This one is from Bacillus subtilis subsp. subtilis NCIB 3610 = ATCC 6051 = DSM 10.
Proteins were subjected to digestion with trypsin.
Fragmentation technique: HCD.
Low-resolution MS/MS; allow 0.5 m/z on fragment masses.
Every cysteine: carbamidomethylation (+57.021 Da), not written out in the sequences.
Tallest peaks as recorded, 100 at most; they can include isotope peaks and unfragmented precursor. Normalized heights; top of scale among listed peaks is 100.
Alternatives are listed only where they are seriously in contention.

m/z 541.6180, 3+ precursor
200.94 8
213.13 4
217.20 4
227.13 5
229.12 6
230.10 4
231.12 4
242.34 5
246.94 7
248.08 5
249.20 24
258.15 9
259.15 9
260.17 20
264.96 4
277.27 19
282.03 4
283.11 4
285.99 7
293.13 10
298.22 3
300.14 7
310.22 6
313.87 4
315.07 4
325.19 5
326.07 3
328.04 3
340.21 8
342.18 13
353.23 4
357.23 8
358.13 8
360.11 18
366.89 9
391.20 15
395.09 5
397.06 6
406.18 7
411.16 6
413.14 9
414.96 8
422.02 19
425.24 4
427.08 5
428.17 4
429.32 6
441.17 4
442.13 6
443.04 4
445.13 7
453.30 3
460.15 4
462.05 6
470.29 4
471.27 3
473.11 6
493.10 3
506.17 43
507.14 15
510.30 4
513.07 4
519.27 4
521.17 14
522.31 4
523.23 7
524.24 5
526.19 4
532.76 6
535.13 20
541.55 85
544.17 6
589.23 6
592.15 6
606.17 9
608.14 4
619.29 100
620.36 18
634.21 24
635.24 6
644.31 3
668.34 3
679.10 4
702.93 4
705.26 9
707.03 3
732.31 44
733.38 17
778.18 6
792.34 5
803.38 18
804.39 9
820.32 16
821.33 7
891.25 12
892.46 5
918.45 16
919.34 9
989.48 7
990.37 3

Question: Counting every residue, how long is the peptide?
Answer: It has 14 residues.

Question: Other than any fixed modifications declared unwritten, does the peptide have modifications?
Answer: No, there is none to report.

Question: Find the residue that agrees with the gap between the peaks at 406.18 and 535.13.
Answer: The residue mass of glutamate (E) is 129.04, which matches the gap of 128.95.

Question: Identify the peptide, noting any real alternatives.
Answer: IYEEVADALLDMIK
Confidence: very strong, 99%

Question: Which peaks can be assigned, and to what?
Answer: [(260.17, "y2"), (366.89, "y6^2+"), (391.20, "y3"), (406.18, "b3"), (506.17, "y4"), (507.14, "y4 isotope"), (535.13, "b4"), (619.29, "y5"), (620.36, "y5 isotope"), (634.21, "b5"), (635.24, "b5 isotope"), (705.26, "b6"), (732.31, "y6"), (733.38, "y6 isotope"), (803.38, "y7"), (804.39, "y7 isotope"), (820.32, "b7"), (821.33, "b7 isotope"), (891.25, "b8"), (918.45, "y8"), (919.34, "y8 isotope"), (989.48, "y9"), (990.37, "y9 isotope")]